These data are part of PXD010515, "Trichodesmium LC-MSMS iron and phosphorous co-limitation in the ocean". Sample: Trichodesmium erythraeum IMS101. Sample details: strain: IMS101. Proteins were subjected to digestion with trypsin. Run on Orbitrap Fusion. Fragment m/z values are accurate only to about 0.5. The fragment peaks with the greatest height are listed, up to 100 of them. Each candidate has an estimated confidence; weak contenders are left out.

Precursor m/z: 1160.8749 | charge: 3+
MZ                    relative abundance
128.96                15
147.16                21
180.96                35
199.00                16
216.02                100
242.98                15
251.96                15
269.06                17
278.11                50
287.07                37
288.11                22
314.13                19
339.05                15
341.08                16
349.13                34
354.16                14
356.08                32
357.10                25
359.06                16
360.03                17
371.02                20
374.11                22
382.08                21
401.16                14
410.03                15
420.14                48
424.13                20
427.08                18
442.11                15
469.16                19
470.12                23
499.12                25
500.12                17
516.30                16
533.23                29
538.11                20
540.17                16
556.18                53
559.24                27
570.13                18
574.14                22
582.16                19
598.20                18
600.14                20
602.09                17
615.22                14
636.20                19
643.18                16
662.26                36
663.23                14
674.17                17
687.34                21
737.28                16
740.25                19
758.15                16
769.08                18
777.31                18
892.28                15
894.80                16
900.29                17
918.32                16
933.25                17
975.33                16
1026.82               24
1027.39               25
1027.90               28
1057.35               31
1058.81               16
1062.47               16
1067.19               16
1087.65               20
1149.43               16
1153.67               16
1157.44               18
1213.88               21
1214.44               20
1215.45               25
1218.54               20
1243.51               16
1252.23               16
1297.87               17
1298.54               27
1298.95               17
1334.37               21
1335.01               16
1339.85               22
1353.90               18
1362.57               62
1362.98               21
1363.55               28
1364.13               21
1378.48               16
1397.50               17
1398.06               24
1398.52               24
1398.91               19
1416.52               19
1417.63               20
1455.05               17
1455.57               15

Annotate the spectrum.
147.16,y1
278.11,y2
349.13,y3
420.14,y4
533.23,y5
662.26,y6
777.31,y7
892.28,y8
1378.48,y13
1298.54,y23 2+
1362.57,y25 2+
1398.06,y26 2+
216.02,b2
287.07,b3
374.11,b4
574.14,b6
687.34,b7
1087.65,b21 2+
199.00,b2-NH3
269.06,b3-H2O
356.08,b4-H2O
556.18,b6-H2O
740.25,b8-H2O
663.23,y6 13C

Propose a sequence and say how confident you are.
SQASAELAGAGLEEDFRQLEANSDVDDELAAMK
Confidence: 0.99